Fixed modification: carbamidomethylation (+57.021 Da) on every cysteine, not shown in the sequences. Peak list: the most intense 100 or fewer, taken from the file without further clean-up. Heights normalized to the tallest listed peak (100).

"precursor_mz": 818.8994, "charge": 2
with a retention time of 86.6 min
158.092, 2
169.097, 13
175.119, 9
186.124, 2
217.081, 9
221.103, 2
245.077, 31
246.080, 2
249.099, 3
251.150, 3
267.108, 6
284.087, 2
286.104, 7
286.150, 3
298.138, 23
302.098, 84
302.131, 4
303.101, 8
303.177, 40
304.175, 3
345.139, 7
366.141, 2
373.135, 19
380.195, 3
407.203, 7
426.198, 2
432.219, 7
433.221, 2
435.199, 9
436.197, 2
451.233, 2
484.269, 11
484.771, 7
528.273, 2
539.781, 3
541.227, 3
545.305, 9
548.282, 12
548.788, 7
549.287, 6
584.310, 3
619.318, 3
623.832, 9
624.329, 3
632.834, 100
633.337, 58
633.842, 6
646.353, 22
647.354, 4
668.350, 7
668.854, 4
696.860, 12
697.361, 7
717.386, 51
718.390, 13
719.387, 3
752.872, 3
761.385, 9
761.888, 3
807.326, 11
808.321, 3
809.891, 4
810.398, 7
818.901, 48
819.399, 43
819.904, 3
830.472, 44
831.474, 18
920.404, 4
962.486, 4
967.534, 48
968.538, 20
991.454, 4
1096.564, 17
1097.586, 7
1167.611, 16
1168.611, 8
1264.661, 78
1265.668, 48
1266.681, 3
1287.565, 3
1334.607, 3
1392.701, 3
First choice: DEGAPAEHLATLEQR, probability 99%
PTMs: none
Precursor mass error: -0.6 ppm
Bonds covered: 14 of 14
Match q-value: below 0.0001
Protein's organism: Pseudomonas aeruginosa
Precursor neutral mass: 1635.784 Da
Order not shown by the fragments: none
What each peak is:
  158.092 y1-NH3
  169.097 AP internal
  175.119 y1
  217.081 a2
  245.077 b2
  246.080 b2 iso1
  249.099 EH-H2O internal
  251.150 HL internal
  267.108 EH internal
  284.087 b3-H2O
  286.150 y2-NH3
  298.138 PAE internal
  302.098 b3
  303.101 b3 iso1
  303.177 y2
  345.139 a4
  373.135 b4
  380.195 EHL internal
  432.219 y3
  433.221 y3 iso1
  435.199 PAEH internal
  451.233 AEHL internal
  484.269 y8^2
  484.771 y8^2 iso1
  528.273 y4-NH3
  539.781 y9-H2O^2
  541.227 b6
  545.305 y4
  548.282 PAEHL internal
  549.287 PAEHL internal iso1
  584.310 y10^2
  619.318 PAEHLA internal
  623.832 y11-H2O^2
  624.329 y11-H2O^2 iso1
  632.834 y11^2
  633.337 y11^2 iso1
  633.842 y11^2 iso2
  646.353 y5
  647.354 y5 iso1
  668.350 y12^2
  668.854 y12^2 iso1
  696.860 y13^2
  697.361 y13^2 iso1
  717.386 y6
  718.390 y6 iso1
  719.387 y6 iso2
  752.872 y14-NH3^2
  761.385 y14^2
  761.888 y14^2 iso1
  807.326 b8
  809.891 precursor-H2O^2
  810.398 precursor-H2O^2 iso1
  818.901 precursor^2
  819.399 precursor^2 iso1
  819.904 precursor^2 iso2
  830.472 y7
  831.474 y7 iso1
  920.404 b9
  967.534 y8
  968.538 y8 iso1
  991.454 b10
  1096.564 y9
  1167.611 y10
  1168.611 y10 iso1
  1264.661 y11
  1265.668 y11 iso1
  1266.681 y11 iso2
  1334.607 b13

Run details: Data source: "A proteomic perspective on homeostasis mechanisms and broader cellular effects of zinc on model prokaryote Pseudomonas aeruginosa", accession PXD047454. Species of origin: Pseudomonas aeruginosa PAO1. Conditions of this sample: material: cells; medium: M9 minimal medium; time: 16 h (mid-log phase). Cleaved with trypsin. Measured on Q Exactive.